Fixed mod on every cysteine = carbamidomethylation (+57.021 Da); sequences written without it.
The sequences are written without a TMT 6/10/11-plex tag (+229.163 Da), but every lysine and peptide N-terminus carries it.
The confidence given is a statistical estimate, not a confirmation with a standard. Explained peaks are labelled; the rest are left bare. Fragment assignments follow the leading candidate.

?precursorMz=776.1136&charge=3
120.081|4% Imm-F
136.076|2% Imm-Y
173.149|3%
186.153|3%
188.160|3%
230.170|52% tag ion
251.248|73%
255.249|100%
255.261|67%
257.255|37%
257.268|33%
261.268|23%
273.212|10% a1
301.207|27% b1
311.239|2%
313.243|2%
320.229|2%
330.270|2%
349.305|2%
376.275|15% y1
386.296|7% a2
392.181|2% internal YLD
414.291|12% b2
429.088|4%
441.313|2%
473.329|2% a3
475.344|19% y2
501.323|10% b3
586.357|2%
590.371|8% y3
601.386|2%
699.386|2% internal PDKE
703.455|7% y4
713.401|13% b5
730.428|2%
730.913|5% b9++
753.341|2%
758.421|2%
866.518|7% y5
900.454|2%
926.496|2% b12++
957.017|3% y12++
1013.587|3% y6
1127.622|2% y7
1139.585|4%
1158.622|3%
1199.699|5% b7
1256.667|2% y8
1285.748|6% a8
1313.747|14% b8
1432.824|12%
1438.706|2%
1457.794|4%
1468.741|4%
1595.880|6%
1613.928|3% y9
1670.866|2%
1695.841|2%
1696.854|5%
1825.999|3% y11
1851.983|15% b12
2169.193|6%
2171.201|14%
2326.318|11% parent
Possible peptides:
- AISPDKENFYLDVK 99%
Monoisotopic mass: 2325.3189 Da
Intensity explained: 39%
Backbone bonds with an ion: 12 of 13
Source protein: NAD(P) transhydrogenase, mitochondrial (A0A3Q2D1J0)
Residues: 399-412
Species: Cyprinodon variegatus
Neutral mass: 2325.319 Da
Order not shown by the fragments: P4-D5

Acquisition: organism=Cyprinodon variegatus. The sample: run type: fraction series; material: liver; sex: male; TMT mix: 5 ethinyl estradiol 100 ng/L pools and 5 solvent control (DMSO) pools; time: 7 days exposure. Protein digestion was performed with trypsin. The peptides were measured on LTQ Orbitrap Elite.